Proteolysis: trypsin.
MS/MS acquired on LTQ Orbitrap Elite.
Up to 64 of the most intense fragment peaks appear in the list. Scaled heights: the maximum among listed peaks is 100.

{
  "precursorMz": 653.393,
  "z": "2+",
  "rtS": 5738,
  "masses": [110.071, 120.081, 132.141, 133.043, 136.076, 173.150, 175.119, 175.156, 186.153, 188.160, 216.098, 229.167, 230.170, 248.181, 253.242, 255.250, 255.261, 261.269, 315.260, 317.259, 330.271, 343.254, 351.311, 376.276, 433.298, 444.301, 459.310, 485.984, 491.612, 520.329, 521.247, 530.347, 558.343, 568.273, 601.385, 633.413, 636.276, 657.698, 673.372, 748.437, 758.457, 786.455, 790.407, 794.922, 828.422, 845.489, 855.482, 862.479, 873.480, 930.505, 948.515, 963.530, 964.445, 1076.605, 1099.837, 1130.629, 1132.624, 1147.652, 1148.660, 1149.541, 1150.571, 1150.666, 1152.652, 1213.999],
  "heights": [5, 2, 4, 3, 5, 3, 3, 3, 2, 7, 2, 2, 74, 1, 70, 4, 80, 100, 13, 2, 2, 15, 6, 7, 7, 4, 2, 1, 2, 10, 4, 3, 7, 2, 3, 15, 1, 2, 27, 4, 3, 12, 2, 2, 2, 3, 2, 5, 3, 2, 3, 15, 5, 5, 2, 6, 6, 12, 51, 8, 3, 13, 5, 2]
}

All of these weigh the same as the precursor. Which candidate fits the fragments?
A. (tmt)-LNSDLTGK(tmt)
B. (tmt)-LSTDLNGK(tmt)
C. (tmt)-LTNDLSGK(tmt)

(tmt)-LTNDLSGK(tmt), labeled C.

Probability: 0.99
Ions assigned:
ion	m/z
tag ion	230.170
a1	315.260
b1	343.254
y1	376.276
y2	433.298
b2	444.301
y3	520.329
a3	530.347
b3	558.343
y4	633.413
b4	673.372
y5	748.437
a5	758.457
b5	786.455
a6	845.489
b6-H2O	855.482
y6	862.479
b6	873.480
b7	930.505
y7	963.530